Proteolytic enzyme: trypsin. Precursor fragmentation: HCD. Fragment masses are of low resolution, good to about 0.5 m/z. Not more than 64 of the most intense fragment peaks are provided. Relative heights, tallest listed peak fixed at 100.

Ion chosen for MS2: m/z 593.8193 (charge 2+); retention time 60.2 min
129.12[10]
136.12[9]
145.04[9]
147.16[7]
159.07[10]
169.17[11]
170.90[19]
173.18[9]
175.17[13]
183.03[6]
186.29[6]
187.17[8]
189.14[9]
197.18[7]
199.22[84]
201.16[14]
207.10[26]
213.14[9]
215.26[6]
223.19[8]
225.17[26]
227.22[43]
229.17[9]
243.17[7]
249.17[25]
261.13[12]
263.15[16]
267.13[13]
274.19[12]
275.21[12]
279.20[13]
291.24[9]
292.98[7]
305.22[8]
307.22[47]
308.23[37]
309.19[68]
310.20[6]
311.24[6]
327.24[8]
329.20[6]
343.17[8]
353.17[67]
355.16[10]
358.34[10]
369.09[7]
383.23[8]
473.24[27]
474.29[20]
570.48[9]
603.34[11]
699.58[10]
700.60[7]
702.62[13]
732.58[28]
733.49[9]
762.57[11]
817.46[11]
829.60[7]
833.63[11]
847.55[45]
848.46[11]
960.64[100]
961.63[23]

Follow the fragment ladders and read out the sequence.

From precursor m/z 593.8193 and charge 2+, the neutral mass comes to 1185.624 Da.

y-ion series, C-terminus onward, starting at 19.018 (water plus a proton):
y1 175.17: +156.15 = R
y2 274.19: +99.02 = V
y4 474.29: +200.10 = a mass that would fit A + E, or L/I + S, or T + V
y5 603.34: +129.05 = E
y7 847.55: +244.21 = a mass that would fit D + E, or F + P, or L/I + M, or M(+15.99) + P
y8 960.64: +113.09 = L/I
What remains between the final y ion and the whole peptide (MH+)? 225.99 = a mass that would fit E + P, or L/I + L/I

Together the steps give [225.99]L[244.21]E[200.10]VR, with each open stretch written as its mass. Leu and Ile weigh the same, so both are written L.

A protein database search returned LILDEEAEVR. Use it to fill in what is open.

225.99 Da is LI, whose residues add up to 226.168.
244.21 Da is DE, whose residues add up to 244.070.
200.10 Da is AE, whose residues add up to 200.080.
Calculated mass 1185.624 Da; observed 1185.624 Da.

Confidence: very high
Peak labels:
175.17	y1
274.19	y2
474.29	y4
603.34	y5
847.55	y7
960.64	y8
227.22	b2
199.22	a2
848.46	y7 iso1
961.63	y8 iso1